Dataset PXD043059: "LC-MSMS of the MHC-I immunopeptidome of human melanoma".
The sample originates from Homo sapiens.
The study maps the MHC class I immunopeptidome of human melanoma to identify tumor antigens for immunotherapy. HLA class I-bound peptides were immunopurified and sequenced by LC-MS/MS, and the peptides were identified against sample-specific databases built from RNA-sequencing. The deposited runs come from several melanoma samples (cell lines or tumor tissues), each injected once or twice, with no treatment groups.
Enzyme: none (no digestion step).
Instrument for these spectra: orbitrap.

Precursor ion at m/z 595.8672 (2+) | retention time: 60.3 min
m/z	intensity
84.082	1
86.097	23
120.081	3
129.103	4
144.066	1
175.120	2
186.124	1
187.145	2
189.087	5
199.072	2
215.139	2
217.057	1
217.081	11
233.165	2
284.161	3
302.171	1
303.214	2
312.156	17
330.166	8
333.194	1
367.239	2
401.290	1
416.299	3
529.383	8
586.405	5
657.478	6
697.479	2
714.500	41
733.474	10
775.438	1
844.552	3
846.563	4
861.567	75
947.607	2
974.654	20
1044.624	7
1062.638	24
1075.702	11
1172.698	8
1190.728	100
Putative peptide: DTIFGKIIRK
Chance of being right: 99%
Chemical formula: C55H95N15O14
Monoisotopic mass: 1189.7183 Da
Explained intensity: 84%
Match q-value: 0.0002
Protein's organism: Homo sapiens
Neutral mass: 1189.720 Da
Residues the ladder does not order: none
Peak identities:
Imm-K-17: 84.082
Imm-L/I: 86.097
Imm-F: 120.081
y(1)-18: 129.103
GK internal: 186.124
TI-28 internal: 187.145
a(2): 189.087
b(2)-18: 199.072
TI internal: 215.139
b(2): 217.081
a(3): 302.171
y(2): 303.214
b(3)-18: 312.156
b(3): 330.166
FGK internal: 333.194
y(3): 416.299
y(4): 529.383
y(5): 657.478
y(6)-17: 697.479
y(6): 714.500
b(7): 775.438
y(7): 861.567
y(8): 974.654
b(9): 1044.624
y(9): 1075.702
parent: 1190.728